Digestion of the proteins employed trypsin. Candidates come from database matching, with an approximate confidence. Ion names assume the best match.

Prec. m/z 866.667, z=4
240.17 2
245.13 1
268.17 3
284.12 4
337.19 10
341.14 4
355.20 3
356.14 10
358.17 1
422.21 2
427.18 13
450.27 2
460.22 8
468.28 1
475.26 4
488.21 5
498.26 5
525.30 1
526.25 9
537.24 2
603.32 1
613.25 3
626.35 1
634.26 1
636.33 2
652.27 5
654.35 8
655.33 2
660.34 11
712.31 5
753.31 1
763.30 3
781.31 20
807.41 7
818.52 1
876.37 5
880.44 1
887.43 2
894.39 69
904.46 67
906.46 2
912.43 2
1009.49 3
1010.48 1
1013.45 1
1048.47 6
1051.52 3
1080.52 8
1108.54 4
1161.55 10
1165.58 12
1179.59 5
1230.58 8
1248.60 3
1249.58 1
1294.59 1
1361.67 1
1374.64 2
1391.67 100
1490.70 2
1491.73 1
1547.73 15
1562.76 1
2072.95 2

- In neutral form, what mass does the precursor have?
  Neutral mass = 4 × (m/z − 1.00728) = 3462.639 Da.

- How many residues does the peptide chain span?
  34 residues.

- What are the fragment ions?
  475.26 (y5) | 603.32 (y6) | 660.34 (y7) | 807.41 (y8) | 904.46 (y9) | 1108.54 (y11) | 1165.58 (y12) | 1391.67 (y14) | 422.21 (b4) | 537.24 (b5) | 652.27 (b6) | 781.31 (b7) | 894.39 (b8) | 1048.47 (b10) | 1161.55 (b11) | 1248.60 (b12) | 1361.67 (b13) | 1547.73 (b15) | 1374.64 (y14-NH3) | 634.26 (b6-H2O) | 763.30 (b7-H2O) | 876.37 (b8-H2O) | 1230.58 (b12-H2O) | 753.31 (a7) | 245.13 (int(FP)) | 268.17 (int(IPG)) | 284.12 (int(GEP)) | 341.14 (int(PEGG)) | 355.20 (int(PGLS)) | 356.14 (int(EPE)) | 358.17 (int(QGAT)) | 427.18 (int(PEEA)) | 468.28 (int(PGLSL)) | 488.21 (int(PEGGF)) | 525.30 (int(PGLSLG)) | 526.25 (int(PEEAV))

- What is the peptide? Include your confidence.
  HGNIDDEIPGLSLGEPEEAVPEGGFPFGQGATAR [almost certain]